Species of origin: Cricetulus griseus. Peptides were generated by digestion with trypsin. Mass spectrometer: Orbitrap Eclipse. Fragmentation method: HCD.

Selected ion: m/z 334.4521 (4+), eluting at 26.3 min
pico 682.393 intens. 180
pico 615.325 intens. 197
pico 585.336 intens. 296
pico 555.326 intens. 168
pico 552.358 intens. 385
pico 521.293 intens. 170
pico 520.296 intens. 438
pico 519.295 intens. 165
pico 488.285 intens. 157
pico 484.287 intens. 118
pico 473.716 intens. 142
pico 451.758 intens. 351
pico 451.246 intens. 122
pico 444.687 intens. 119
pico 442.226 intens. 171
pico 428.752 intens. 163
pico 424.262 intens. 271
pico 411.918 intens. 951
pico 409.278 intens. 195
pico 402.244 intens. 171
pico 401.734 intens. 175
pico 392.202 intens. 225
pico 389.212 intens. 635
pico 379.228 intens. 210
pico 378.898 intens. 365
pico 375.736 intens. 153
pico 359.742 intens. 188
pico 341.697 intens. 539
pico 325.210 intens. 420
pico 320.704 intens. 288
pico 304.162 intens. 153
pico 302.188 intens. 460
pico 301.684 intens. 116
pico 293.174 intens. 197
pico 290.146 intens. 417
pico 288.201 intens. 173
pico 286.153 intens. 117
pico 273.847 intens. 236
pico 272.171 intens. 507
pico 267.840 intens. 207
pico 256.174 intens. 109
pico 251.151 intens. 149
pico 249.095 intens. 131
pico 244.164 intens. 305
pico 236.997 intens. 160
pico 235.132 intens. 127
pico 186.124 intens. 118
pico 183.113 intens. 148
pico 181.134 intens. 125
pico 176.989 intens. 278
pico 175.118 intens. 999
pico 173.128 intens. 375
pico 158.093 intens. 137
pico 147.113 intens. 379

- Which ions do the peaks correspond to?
  175.12 y1, 290.15 y2, 389.21 y3, 488.29 y4, 585.34 y5, 293.17 y5 2+, 682.39 y6, 341.70 y6 2+, 378.90 y10 3+, 411.92 y11 3+, 375.74 b7 2+, 424.26 b8 2+, 158.09 y1-NH3, 183.11 b2-H2O, 173.13 a2

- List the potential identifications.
  TVRPAKPPVVDR
Reliability: 0.99

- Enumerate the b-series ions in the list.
  b7 and b8.

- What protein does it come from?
  Actin, cytoplasmic 1 (H671_8g19562, A0A061HWQ2), residues 275 to 286; the same sequence is also encoded elsewhere (other genes: 2).

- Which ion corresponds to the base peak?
  Ion y1 is the peak at m/z 175.118: the last residue (R), charge 1+.

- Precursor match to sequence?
  We calculate m/z 334.4530, so the error is -2.8 ppm.